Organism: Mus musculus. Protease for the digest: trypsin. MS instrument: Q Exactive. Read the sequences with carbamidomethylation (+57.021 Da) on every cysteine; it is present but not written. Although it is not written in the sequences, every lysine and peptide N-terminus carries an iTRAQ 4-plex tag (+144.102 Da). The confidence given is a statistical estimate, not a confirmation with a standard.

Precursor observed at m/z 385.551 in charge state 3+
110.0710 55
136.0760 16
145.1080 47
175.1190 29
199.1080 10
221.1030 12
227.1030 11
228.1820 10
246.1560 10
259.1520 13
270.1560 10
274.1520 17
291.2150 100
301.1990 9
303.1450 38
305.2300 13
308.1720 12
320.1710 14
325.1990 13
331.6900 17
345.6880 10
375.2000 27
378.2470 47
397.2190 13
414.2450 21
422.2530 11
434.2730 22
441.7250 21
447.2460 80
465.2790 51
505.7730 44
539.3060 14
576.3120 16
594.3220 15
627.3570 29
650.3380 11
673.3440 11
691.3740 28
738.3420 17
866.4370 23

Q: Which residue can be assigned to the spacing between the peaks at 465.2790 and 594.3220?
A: A residue mass of 129.0426, that of glutamate (E), matches the observed gap of 129.0430.

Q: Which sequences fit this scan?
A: YRPESSK
Chance of being right: 0.99
Other contenders: n/a

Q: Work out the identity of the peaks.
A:
- 291.2150: y1
- 378.2470: y2
- 465.2790: y3
- 594.3220: y4
- 691.3740: y5
- 308.1720: b1
- 345.6880: b4++
- 576.3120: y4-H2O
- 447.2460: b2-NH3
- 673.3440: b4-NH3
- 136.0760: imm(Y)
- 145.1080: whole tag

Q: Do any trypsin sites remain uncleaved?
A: None.